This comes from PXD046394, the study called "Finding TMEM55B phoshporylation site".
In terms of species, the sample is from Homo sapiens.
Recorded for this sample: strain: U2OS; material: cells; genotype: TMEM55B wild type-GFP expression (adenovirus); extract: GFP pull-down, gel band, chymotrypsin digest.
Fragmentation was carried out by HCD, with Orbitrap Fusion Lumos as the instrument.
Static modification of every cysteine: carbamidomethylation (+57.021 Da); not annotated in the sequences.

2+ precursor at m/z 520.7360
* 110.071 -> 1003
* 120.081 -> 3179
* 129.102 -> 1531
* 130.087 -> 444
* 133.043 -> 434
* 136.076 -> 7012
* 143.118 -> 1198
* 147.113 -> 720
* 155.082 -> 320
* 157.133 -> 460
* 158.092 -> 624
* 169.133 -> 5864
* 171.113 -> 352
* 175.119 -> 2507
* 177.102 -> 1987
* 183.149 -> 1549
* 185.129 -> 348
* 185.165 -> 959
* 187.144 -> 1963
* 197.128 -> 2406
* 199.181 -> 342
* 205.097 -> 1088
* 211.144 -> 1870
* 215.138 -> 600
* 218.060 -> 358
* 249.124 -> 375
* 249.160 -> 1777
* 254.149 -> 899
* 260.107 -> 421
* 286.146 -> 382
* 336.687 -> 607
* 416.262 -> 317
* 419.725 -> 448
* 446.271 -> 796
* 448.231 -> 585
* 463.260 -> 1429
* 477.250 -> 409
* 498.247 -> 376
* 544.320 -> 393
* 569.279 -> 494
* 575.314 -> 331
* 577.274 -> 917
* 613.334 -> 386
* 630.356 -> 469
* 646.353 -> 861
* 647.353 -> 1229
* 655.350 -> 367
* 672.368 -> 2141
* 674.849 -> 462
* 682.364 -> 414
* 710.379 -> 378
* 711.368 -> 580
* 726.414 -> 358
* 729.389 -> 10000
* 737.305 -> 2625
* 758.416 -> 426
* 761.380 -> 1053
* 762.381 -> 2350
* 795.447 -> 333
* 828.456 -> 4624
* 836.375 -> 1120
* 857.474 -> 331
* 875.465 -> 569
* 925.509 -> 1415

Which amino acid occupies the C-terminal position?
That is arginine (R).

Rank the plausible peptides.
GFVCELCR
Probability: 99%

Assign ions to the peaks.
120.081,Imm-F
133.043,Imm-C(cam)
158.092,y1-NH3
175.119,y1
177.102,a2
205.097,b2
448.231,y3
577.274,y4
737.305,y5
836.375,y6
Probably mixed in: IPVGPETLGR (2+), giving b2 211.144, y4 446.271, y5 575.314, y6 672.368, y7 729.389, y8 828.456, y9 925.509